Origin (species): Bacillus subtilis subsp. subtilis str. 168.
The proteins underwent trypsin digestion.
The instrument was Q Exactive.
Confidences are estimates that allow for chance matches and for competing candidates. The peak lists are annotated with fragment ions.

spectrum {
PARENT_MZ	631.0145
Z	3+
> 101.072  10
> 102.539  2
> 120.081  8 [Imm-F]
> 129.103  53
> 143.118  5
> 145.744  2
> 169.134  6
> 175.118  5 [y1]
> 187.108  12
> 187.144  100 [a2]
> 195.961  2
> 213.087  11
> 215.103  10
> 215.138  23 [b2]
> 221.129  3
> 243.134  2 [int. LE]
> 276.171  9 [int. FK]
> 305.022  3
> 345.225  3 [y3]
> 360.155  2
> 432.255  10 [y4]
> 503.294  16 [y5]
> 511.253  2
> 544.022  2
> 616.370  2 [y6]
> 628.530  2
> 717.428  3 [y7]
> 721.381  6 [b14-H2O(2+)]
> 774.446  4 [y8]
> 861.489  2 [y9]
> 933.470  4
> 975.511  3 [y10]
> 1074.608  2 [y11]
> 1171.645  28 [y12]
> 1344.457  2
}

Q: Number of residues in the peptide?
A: A total of 18 residues.

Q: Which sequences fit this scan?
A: TLETFKPVNSGTLASLGR
Posterior probability: 0.99

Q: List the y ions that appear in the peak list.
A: y1, y3, y4, y5, y6, y7, y8, y9, y10, y11 and y12.

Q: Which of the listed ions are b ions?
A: b2.

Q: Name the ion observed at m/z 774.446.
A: m/z 774.446 = y8; the last 8 residues (GTLASLGR), charge 1+.

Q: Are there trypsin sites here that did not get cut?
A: No missed cleavages.